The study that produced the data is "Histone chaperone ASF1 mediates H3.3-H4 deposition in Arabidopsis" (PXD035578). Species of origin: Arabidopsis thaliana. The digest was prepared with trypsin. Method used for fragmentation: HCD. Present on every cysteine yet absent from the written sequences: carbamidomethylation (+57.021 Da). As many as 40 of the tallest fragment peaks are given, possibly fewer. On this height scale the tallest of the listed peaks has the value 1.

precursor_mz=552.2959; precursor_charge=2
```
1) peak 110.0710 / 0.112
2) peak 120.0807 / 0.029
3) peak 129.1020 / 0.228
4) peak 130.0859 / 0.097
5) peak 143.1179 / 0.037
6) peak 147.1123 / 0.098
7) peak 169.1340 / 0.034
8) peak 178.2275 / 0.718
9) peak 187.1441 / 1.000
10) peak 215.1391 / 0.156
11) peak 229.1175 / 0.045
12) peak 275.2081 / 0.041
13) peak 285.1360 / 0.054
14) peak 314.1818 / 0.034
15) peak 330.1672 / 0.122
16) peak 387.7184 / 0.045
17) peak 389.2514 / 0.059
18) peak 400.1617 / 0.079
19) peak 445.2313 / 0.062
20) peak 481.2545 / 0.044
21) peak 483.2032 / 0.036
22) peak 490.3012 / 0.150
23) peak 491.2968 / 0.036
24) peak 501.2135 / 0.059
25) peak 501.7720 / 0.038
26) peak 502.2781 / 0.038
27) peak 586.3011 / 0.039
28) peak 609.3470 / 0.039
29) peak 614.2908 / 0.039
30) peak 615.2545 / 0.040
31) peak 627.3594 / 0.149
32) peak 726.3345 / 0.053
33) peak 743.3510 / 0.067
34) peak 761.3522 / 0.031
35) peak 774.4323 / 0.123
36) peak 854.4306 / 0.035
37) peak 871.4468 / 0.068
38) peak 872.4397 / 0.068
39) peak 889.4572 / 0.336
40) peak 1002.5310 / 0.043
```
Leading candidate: TLDFHTNKK [99%]
PTMs: none
Calculated monoisotopic mass: 1102.5771 Da
Mass error: +0.1 ppm
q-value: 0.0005
Termini: one end was not made by the enzyme
Identified fragments: 147.1123 = y1, 275.2081 = y2, 389.2514 = y3, 490.3012 = y4, 627.3594 = y5, 314.1818 = y5 2+, 774.4323 = y6, 387.7184 = y6 2+, 889.4572 = y7, 445.2313 = y7 2+, 1002.5310 = y8, 501.7720 = y8 2+, 215.1391 = b2, 330.1672 = b3, 614.2908 = b5, 129.1020 = y1-H2O, 130.0859 = y1-NH3, 609.3470 = y5-H2O, 871.4468 = y7-H2O, 872.4397 = y7-NH3, 187.1441 = a2, 586.3011 = a5, 229.1175 = int(LD), 285.1360 = int(FH), 400.1617 = int(DFH), 481.2545 = int(HTNK), 501.2135 = int(DFHT), 110.0710 = imm. H, 120.0807 = imm. F, 502.2781 = y8 2+ M+1